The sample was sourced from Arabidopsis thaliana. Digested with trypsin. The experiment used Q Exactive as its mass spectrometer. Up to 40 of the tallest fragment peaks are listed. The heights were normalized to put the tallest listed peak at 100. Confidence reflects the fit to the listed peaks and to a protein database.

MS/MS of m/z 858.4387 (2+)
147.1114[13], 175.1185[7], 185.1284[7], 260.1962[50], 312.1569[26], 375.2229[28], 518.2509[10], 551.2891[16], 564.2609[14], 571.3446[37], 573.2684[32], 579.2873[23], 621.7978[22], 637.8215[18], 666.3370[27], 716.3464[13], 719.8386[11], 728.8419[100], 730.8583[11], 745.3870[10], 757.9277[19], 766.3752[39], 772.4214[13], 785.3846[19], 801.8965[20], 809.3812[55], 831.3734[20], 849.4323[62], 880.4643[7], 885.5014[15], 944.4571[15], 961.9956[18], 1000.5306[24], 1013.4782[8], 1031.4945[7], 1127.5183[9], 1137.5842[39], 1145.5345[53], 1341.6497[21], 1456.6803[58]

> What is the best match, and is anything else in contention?
LAAEGHHDLSNPVDLK
Posterior probability: 0.99

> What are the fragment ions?
y1: 147.1114
b2: 185.1284
y2: 260.1962
PVD internal: 312.1569
y3: 375.2229
a6: 551.2891
b11-H2O 2+: 564.2609
y5: 571.3446
b11 2+: 573.2684
b6: 579.2873
b12 2+: 621.7978
y11 2+: 637.8215
y12 2+: 666.3370
b7: 716.3464
b14-H2O 2+: 719.8386
b14 2+: 728.8419
y13 2+: 730.8583
y14 2+: 766.3752
y7: 772.4214
b15 2+: 785.3846
y15 2+: 801.8965
b8: 831.3734
precursor-H2O 2+: 849.4323
y8: 885.5014
b9: 944.4571
y9: 1000.5306
b10-H2O: 1013.4782
b10: 1031.4945
b11-H2O: 1127.5183
y10: 1137.5842
b11: 1145.5345
b13: 1341.6497
b14: 1456.6803

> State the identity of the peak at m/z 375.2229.
m/z 375.2229 corresponds to y3, i.e. the last 3 residues (DLK), charge 1+.

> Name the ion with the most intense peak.
What appears at m/z 728.8419 is b14 2+, namely the first 14 residues (LAAEGHHDLSNPVD), charge 2+.

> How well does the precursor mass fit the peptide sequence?
By calculation the m/z is 858.4392, which means an error of -0.6 ppm.

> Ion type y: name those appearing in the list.
y1, y2, y3, y5, y7, y8, y9, y10, y11, y12, y13, y14 and y15.